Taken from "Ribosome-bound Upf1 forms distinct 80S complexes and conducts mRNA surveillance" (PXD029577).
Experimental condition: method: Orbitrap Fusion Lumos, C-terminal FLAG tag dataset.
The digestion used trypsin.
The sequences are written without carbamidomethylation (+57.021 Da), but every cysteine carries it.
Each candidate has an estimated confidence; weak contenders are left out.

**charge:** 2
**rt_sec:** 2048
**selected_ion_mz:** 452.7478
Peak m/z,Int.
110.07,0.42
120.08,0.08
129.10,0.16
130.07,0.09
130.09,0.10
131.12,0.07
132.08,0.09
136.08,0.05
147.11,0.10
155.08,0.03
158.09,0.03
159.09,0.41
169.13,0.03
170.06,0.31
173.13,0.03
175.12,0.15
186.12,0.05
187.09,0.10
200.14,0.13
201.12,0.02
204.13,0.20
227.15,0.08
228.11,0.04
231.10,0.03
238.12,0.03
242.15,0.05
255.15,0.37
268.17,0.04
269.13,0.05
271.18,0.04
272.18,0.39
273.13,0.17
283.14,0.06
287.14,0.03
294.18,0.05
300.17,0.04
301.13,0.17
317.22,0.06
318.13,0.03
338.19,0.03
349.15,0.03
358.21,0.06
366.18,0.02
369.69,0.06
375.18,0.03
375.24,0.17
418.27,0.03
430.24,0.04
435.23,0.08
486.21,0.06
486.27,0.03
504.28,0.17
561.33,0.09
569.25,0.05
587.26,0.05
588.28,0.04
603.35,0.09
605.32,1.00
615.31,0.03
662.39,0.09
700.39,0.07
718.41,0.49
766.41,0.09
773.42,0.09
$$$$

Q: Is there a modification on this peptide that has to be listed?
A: None to report.

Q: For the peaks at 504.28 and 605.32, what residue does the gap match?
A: A residue mass of 101.05, that of threonine (T), matches the observed gap of 101.04.

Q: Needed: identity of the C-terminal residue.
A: Arginine [R].

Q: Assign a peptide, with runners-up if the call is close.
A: {"WLTESLR": 0.99}

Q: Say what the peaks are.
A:
158.09 y1-NH3
159.09 W immonium
173.13 int. SL-CO
175.12 y1
201.12 int. SL
231.10 int. TE
271.18 y2-NH3
272.18 a2
300.17 b2
318.13 int. TES
358.21 y3-NH3
375.24 y3
486.27 y4-H2O
504.28 y4
605.32 y5
700.39 y6-H2O
718.41 y6